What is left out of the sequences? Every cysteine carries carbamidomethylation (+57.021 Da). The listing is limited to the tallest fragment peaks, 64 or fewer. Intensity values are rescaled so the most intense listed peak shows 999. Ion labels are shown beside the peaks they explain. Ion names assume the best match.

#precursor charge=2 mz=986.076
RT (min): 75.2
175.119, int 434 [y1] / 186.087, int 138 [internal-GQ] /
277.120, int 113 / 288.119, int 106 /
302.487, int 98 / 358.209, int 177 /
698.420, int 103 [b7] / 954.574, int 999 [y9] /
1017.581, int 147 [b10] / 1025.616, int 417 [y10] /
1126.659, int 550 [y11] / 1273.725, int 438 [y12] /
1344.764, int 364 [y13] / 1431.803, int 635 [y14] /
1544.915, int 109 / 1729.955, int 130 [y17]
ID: LKGQLSAFTAPQLGSLAIR
Match confidence: 0.90
Mods: none
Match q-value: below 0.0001
Neutral mass: 1970.137 Da
Order not fixed by the main ion series: L1-K2, G3-L5, P11-I18

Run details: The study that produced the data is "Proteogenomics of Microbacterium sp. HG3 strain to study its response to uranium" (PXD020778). The sample was sourced from Microbacterium sp. Recorded for this sample: strain: HG3. The digest was prepared with trypsin. Note that the instrument was Q Exactive HF.